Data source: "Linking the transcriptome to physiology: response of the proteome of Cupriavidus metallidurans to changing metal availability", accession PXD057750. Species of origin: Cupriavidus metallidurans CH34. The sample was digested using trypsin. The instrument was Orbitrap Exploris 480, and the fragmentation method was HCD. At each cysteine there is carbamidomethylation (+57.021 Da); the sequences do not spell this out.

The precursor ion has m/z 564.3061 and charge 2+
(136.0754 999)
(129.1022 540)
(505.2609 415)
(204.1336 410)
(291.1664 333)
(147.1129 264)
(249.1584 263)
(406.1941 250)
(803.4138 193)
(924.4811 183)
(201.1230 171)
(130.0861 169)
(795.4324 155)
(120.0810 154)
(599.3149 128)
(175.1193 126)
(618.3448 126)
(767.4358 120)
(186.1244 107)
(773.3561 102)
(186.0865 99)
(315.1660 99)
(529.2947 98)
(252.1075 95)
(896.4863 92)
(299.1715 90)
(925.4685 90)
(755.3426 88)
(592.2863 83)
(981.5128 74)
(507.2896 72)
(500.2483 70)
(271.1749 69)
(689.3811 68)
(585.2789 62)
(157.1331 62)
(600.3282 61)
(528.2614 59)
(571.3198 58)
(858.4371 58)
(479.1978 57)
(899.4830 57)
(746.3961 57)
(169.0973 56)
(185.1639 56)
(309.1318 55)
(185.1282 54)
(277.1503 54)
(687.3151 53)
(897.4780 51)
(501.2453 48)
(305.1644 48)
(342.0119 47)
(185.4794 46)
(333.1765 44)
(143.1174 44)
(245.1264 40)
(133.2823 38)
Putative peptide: DIDRVPVEGK
Est. probability: 99%
Mass error: -0.5 ppm | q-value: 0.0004 | Species: Cupriavidus metallidurans | Precursor neutral mass: 1126.598 Da | Order taken from the database: D1-I2, D3-R4, P6-V7
Marked peaks:
y1-18 129.1022
y1-17 130.0861
y1 147.1129
y2-18 186.1244
a2 201.1230
y2 204.1336
y3-18 315.1660
y3 333.1765
b4 500.2483
y5 529.2947
a5 571.3198
b5 599.3149
y7-17 767.4358
b7 795.4324
a8 896.4863
y8 899.4830
b8 924.4811
b9 981.5128